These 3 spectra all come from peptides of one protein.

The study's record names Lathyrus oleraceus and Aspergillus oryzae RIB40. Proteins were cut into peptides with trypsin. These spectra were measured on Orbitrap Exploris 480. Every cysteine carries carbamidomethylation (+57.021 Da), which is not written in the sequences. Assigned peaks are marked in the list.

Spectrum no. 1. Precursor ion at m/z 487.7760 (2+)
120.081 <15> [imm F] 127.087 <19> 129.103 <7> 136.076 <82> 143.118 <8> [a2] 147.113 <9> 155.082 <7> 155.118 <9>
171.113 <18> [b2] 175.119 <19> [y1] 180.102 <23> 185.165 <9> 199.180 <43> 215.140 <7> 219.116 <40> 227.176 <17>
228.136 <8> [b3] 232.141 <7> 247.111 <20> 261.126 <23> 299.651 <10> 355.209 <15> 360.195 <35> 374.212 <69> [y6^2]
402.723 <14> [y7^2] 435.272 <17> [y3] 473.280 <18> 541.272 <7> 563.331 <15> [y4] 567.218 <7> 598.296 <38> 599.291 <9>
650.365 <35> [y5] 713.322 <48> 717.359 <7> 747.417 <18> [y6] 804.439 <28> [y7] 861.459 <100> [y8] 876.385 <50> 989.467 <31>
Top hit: LGGPSQFIR, almost certain, 99%

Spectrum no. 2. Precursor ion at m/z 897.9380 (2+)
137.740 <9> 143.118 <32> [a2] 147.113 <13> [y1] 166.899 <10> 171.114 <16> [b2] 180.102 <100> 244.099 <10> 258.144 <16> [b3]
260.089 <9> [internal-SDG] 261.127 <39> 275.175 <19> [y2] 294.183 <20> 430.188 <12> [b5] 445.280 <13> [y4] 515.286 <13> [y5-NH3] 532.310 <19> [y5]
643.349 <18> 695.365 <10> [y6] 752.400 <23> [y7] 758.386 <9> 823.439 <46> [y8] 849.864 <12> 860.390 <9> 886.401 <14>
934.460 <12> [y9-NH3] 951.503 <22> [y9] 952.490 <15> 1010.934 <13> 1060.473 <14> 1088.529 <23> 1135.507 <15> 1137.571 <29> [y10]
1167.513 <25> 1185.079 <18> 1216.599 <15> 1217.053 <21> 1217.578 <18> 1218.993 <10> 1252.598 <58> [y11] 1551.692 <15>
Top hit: GISDGIDWQAGYSAVQK, almost certain, 99%

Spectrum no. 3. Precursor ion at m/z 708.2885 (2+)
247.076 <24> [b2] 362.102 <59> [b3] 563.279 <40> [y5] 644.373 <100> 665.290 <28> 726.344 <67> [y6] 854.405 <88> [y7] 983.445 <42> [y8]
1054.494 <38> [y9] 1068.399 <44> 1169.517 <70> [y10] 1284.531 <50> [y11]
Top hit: MDDAEQYEATSR, almost certain, 99%

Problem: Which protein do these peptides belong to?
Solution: DNA, SC038 (AO090038000337, Q2U2S6, Aspergillus oryzae).

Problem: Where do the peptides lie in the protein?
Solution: GISDGIDWQAGYSAVQK (445-461), MDDAEQYEATSR (527-538), LGGPSQFIR (622-630).

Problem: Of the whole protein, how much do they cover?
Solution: Coverage: 38 of 805 residues, 5%.